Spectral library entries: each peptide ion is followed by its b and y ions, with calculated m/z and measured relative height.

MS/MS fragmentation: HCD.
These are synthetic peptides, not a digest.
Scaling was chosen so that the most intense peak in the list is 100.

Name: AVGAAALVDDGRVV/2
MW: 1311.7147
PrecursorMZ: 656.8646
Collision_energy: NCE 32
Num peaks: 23
118.086 1 y(1)
171.113 39 b(2)
217.155 3 y(2)
228.134 78 b(3)
299.171 40 b(4)
370.208 36 b(5)
373.256 2 y(3)
430.277 61 y(4)
436.745 1 y(8)++
441.246 27 b(6)
472.264 1 y(9)++
545.304 47 y(5)
548.791 1 b(12)++
554.330 12 b(7)
653.398 2 b(8)
660.331 69 y(6)
759.400 100 y(7)
872.484 77 y(8)
943.521 78 y(9)
1014.558 59 y(10)
1085.595 7 y(11)
1096.575 2 b(12)
1142.616 51 y(12)

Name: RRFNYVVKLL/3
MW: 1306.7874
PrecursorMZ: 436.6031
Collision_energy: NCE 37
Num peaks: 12
132.102 45 y(1)
157.108 4 b(2)++
245.186 11 y(2)
287.664 23 b(4)++
369.196 71 b(5)++
418.730 100 b(6)++
468.264 31 b(7)++
532.312 71 b(8)++
574.321 5 b(4)
737.384 15 b(5)
836.453 23 b(6)
935.521 16 b(7)

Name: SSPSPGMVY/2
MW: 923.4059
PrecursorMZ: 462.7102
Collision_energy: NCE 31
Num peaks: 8
175.071 9 b(2)
182.081 100 y(1)
281.150 10 y(2)
456.209 2 b(5)
469.212 2 y(4)
513.230 6 b(6)
644.271 10 b(7)
743.339 4 b(8)